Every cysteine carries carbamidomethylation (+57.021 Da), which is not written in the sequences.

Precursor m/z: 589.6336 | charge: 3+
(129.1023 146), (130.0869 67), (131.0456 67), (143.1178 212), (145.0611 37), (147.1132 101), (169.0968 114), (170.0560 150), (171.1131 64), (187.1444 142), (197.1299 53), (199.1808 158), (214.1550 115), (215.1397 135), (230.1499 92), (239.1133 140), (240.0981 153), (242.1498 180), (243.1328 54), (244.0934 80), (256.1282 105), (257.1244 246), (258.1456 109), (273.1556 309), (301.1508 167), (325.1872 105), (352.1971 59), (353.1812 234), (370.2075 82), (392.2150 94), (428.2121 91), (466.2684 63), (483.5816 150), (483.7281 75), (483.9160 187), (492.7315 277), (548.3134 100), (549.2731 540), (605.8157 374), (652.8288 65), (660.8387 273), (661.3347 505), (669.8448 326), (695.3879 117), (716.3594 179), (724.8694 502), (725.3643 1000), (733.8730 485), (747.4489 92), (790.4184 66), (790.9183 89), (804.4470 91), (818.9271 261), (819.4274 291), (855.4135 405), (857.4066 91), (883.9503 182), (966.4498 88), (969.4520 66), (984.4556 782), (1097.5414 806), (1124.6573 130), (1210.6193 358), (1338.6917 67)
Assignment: [Carbamyl]-SGIQQIIECFRSGTK - secure
Modified residues: carbamylation on the N-terminus
Elemental formula: C74H123N23O25S
Theoretical neutral mass: 1765.8781 Da
Error: +0.5 ppm
Matched intensity: 80%
Assigned peaks: 129.10 = y1-H2O; 130.09 = y1-NH3; 131.05 = b1; 143.12 = internal-GI-CO; 145.06 = internal-SG; 147.11 = y1; 170.06 = b2-H2O; 171.11 = internal-GI; 214.16 = internal-IQ-CO; 215.14 = internal-IE-CO; 230.15 = y2-H2O; 242.15 = internal-IQ; 243.13 = internal-IE; 257.12 = internal-QQ; 273.16 = a3; 301.15 = b3; 370.21 = internal-IQQ; 392.22 = y4; 428.21 = y7²⁺; 483.73 = y8-H2O²⁺; 492.73 = y8²⁺; 548.31 = y5; 549.27 = y9²⁺; 605.82 = y10²⁺; 660.84 = y11-H2O²⁺; 661.33 = y11-NH3²⁺; 669.84 = y11²⁺; 695.39 = y6; 724.87 = y12-H2O²⁺; 725.36 = y12-NH3²⁺; 733.87 = y12²⁺; 790.42 = y13²⁺; 790.92 = y13²⁺ 13C; 818.93 = y14²⁺; 819.43 = y14²⁺ 13C; 855.41 = y7; 883.95 = prec²⁺; 966.45 = y8-H2O; 984.46 = y8; 1097.54 = y9; 1210.62 = y10; 1338.69 = y11

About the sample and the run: The sample originates from Homo sapiens. The digest was prepared with trypsin. The data were collected using HCD fragmentation.